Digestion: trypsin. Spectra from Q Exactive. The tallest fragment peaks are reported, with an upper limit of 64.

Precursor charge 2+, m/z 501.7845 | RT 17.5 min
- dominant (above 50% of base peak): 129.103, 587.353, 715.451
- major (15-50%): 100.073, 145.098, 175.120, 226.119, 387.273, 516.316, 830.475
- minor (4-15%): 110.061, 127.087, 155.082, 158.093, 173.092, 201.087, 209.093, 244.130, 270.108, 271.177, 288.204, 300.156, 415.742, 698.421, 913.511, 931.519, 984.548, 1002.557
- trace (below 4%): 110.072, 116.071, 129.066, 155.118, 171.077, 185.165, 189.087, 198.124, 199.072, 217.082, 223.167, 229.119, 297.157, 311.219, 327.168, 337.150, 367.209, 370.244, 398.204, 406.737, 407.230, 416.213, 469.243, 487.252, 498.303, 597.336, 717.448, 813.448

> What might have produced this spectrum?
ATDKAEVIR
How sure: very high
Could also be: none in contention

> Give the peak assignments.
175.120 → y1
288.204 → y2
387.273 → y3
516.316 → y4
587.353 → y5
715.451 → y6
830.475 → y7
415.742 → y7²⁺
931.519 → y8
173.092 → b2
416.213 → b4
487.252 → b5
244.130 → b5²⁺
158.093 → y1-NH3
271.177 → y2-NH3
370.244 → y3-NH3
498.303 → y4-H2O
698.421 → y6-NH3
813.448 → y7-NH3
406.737 → y7-H2O²⁺
407.230 → y7-NH3²⁺
913.511 → y8-H2O
155.082 → b2-H2O
270.108 → b3-H2O
398.204 → b4-H2O
469.243 → b5-H2O
145.098 → a2
1002.557 → prec
189.087 → int TD-CO
199.072 → int TD-H2O
201.087 → int AE
217.082 → int TD
229.119 → int EV
300.156 → int AEV

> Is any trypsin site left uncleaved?
Yes; the enzyme missed 1, after K4.

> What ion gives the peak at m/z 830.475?
The identity of the m/z 830.475 peak is y7: the last 7 residues (DKAEVIR), charge 1+.

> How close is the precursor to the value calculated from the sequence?
The calculated value is m/z 501.7826, and the resulting error is +3.9 ppm.